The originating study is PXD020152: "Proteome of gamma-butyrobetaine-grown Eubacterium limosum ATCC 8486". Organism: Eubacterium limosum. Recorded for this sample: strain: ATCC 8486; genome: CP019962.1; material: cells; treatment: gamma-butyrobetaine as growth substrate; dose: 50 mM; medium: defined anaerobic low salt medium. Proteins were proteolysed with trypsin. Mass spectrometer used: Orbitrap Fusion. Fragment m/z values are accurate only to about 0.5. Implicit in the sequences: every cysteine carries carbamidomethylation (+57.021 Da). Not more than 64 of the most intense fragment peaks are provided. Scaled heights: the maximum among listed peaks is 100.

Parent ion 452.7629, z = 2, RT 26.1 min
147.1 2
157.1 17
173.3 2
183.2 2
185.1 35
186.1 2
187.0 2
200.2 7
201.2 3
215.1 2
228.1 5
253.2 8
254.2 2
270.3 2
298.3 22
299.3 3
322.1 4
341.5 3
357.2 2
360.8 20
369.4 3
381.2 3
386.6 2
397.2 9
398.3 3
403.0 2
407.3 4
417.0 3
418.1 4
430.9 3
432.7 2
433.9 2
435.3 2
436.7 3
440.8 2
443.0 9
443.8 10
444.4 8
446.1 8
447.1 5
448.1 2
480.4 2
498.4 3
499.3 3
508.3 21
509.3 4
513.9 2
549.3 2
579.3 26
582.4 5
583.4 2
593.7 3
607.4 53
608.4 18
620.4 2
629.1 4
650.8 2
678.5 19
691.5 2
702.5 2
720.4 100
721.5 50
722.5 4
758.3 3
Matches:
1. ALIVTMEK, almost certain
Modifications: none; Error: +1.4 ppm; Backbone bonds with an ion: 4 of 7; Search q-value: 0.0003; Protein match: Large ribosomal subunit protein uL4 (rplD, A0AAC9W202); Taxon: Eubacterium limosum; Measured neutral mass: 903.511 Da; Residues the ladder does not order: A1-L2, M6-K8
Peak assignments: a(2) = 157.1, b(2) = 185.1, b(3) = 298.3, y(6)++ = 360.8, a(4) = 369.4, b(4) = 397.2, b(4) M+1 = 398.3, y(3) = 407.3, parent-H2O++ = 443.8, b(5)-H2O = 480.4, b(5) = 498.4, y(4) = 508.3, y(4) M+1 = 509.3, y(5) = 607.4, y(5) M+1 = 608.4, y(6) = 720.4, y(6) M+1 = 721.5